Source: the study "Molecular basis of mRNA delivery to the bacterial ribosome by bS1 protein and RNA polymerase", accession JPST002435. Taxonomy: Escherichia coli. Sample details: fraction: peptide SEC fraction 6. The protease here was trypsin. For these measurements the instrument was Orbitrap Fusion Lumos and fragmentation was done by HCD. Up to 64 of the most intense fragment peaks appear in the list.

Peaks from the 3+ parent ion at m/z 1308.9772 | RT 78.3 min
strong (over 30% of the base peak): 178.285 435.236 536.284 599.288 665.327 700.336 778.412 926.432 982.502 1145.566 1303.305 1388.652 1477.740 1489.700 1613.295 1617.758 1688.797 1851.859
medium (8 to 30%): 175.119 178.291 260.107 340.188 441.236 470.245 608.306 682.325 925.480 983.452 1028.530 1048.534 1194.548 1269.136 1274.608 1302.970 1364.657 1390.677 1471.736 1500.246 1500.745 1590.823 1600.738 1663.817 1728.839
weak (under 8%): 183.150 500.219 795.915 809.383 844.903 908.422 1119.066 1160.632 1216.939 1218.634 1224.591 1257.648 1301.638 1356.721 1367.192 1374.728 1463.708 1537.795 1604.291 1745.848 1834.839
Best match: VC[+57.0215]PIETPEGPNIGLIN[-17.0265]SLSVYAQTNEYGFLETPYR (confidence 70%); or none of these (confidence 30%)
Observed mass: 3923.910 Da
Labelled peaks:
| m/z | ion |
|---|---|
| 175.119 | y(1) +R |
| 435.236 | y(3) +PY |
| 536.284 | y(4) +T |
| 665.327 | y(5) +E |
| 778.412 | y(6) +L |
| 925.480 | y(7) +F |
| 982.502 | y(8) +G |
| 1145.566 | y(9) +Y |
| 1274.608 | y(10) +E |
| 1388.652 | y(11) +N |
| 1489.700 | y(12) +T |
| 1617.758 | y(13) +Q |
| 809.383 | y(13)²⁺ |
| 1688.797 | y(14) +A |
| 844.903 | y(14)²⁺ |
| 1851.859 | y(15) +Y |
| 1224.591 | y(21)²⁺ |
| 1471.736 | y(26)²⁺ |
| 1500.246 | y(27)²⁺ +G |
| 1613.295 | y(29)²⁺ +PE |
| 1663.817 | y(30)²⁺ +T |
| 260.107 | b(2) +VC[+57.0215] |
| 470.245 | b(4) +PI |
| 599.288 | b(5) +E |
| 700.336 | b(6) +T |
| 926.432 | b(8) +PE |
| 983.452 | b(9) +G |
| 1194.548 | b(11) +PN |
| 1364.657 | b(13) +IG |
| 1477.740 | b(14) +L |
| 1590.823 | b(15) +I |
| 1600.738 | y(13)-NH3 |
| 1834.839 | y(15)-NH3 |
| 1604.291 | y(29)-H2O²⁺ |
| 682.325 | b(6)-H2O |
| 908.422 | b(8)-H2O |
| 1302.970 | precursor-H2O³⁺ |
| 1303.305 | precursor-NH3³⁺ |
| 340.188 | int. PIE |
| 441.236 | int. PIET |
| 500.219 | int. C[+57.0215]PIE |
| 608.306 | int. PEGPNI |
| 1500.745 | y(27)²⁺ iso1 |